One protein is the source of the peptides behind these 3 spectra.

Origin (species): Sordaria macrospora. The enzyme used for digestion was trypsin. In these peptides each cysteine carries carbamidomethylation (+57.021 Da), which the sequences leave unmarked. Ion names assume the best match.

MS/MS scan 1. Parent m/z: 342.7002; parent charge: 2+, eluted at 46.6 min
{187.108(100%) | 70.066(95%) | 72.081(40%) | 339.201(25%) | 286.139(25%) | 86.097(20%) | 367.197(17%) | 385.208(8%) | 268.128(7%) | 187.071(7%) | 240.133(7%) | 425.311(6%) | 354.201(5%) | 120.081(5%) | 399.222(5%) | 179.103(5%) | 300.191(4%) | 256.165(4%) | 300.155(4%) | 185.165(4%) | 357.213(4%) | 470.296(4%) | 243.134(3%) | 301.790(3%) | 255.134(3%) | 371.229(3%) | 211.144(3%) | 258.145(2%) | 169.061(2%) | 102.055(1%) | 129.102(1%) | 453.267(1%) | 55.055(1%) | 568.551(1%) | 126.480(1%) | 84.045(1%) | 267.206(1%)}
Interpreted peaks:
187.11,y2
300.19,y3
187.07,b2
286.14,b3
385.21,b4
169.06,b2-18
268.13,b3-18
367.20,b4-18
102.06,a1
258.15,a3
357.21,a4
211.14,int. LP
256.17,int. GVV
70.07,immonium P
72.08,immonium V
84.05,immonium E-18
86.10,immonium L/I
Proposed sequence: EGVVLPA
Posterior probability: 95%
Other possibilities: -

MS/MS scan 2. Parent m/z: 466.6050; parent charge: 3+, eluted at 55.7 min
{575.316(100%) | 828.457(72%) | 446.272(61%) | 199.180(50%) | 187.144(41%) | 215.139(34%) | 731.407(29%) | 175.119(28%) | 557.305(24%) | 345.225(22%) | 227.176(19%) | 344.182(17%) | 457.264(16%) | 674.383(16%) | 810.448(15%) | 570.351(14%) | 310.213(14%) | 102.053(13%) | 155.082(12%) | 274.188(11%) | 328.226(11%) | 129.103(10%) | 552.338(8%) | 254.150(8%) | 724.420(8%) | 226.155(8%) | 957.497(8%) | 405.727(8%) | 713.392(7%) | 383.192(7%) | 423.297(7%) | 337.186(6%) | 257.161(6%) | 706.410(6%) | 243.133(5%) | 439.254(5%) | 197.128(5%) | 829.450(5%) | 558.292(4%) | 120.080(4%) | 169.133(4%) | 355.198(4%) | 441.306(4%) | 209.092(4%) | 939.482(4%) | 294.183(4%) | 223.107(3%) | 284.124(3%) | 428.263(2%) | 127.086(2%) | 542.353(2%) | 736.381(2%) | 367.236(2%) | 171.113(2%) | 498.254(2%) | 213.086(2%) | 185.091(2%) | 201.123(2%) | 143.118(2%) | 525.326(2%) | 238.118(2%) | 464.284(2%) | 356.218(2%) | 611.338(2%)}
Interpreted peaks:
175.12,y1
274.19,y2
345.23,y3
446.27,y4
575.32,y5
674.38,y6
731.41,y7
828.46,y8
957.50,y9
227.18,b2
328.23,b3
441.31,b4
570.35,b5
724.42,b7
257.16,y2-17
428.26,y4-18
557.31,y5-18
558.29,y5-17
713.39,y7-18
810.45,y8-18
405.73,y8-18^2
939.48,y9-18
310.21,b3-18
423.30,b4-18
552.34,b5-18
706.41,b7-18
199.18,a2
542.35,a5
127.09,int. PG-28
143.12,int. AV-28
155.08,int. PG
171.11,int. AV
187.14,int. IT-28
197.13,int. IT-18
215.14,int. IT
243.13,int. LE
254.15,int. PGV
284.12,int. EPG
344.18,int. TLE
383.19,int. EPGV
457.26,int. ITLE
Proposed sequence: LITLEPGVETAVR
Posterior probability: 99%
Other possibilities: -

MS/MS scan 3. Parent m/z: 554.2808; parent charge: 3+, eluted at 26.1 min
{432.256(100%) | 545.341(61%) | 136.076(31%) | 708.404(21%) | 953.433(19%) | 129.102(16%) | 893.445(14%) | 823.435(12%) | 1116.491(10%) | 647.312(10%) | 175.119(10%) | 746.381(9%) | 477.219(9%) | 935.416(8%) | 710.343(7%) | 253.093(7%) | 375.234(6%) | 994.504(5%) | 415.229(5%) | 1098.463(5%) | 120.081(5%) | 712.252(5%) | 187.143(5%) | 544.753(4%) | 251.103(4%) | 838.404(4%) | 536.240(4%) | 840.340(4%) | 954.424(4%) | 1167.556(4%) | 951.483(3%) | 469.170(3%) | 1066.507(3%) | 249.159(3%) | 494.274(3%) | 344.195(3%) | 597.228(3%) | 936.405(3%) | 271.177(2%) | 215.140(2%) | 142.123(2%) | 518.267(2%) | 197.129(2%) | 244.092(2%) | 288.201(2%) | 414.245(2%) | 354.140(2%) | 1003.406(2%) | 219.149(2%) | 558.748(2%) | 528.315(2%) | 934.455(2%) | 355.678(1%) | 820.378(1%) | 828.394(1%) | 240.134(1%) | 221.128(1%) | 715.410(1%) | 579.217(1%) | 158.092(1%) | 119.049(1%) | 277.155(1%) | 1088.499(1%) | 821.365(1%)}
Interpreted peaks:
175.12,y1
288.20,y2
375.23,y3
432.26,y4
545.34,y5
708.40,y6
823.44,y7
951.48,y8
1066.51,y9
1167.56,y10
494.27,b4
710.34,b6
355.68,b6^2
838.40,b7
953.43,b8
477.22,b8^2
1116.49,b9
558.75,b9^2
158.09,y1-17
271.18,y2-17
414.25,y4-18
415.23,y4-17
528.32,y5-17
934.46,y8-17
821.37,b7-17
935.42,b8-18
936.41,b8-17
1088.50,a9
244.09,int. DQ
249.16,int. YL-28
253.09,int. DH
277.16,int. YL
354.14,int. DHT
469.17,int. DHTD
136.08,immonium Y
Proposed sequence: LKDHTDQDYLGSLR
Posterior probability: 98%
Other possibilities: -

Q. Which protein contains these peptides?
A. Sorting nexin-4 (SMACR_02936, A0A8S8ZZN3).

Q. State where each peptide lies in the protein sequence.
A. LITLEPGVETAVR (296-308), LKDHTDQDYLGSLR (324-337), EGVVLPA (493-499).

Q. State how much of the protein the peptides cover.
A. 7% (34 of 499 residues).